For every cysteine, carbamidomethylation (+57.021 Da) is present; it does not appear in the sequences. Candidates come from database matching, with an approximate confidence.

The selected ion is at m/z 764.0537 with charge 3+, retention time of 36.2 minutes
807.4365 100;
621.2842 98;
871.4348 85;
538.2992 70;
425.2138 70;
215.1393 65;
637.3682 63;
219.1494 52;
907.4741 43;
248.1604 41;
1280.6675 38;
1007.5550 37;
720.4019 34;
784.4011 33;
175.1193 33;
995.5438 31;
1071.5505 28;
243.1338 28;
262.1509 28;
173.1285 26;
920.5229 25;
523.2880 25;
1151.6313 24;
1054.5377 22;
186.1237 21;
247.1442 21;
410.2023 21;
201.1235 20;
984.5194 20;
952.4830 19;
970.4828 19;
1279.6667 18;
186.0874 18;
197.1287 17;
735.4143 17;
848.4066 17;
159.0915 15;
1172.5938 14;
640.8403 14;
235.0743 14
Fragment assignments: no assignments
Proposed sequence: not identified
Neutral mass: 2289.139 Da

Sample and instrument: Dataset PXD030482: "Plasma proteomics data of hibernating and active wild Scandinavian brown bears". Sample species: Ursus arctos arctos. Plasma proteomics of wild subadult Scandinavian brown bears sampled during hibernation (winter) and in the active state (summer). Paired winter and summer samples from the same bears allow identification of proteins linked to hibernation physiology. Conditions of this sample: material: blood plasma (EDTA); extract: 50K MWCO filter permeate. The protease here was trypsin. For these measurements the instrument was Q Exactive HF and fragmentation was done by HCD.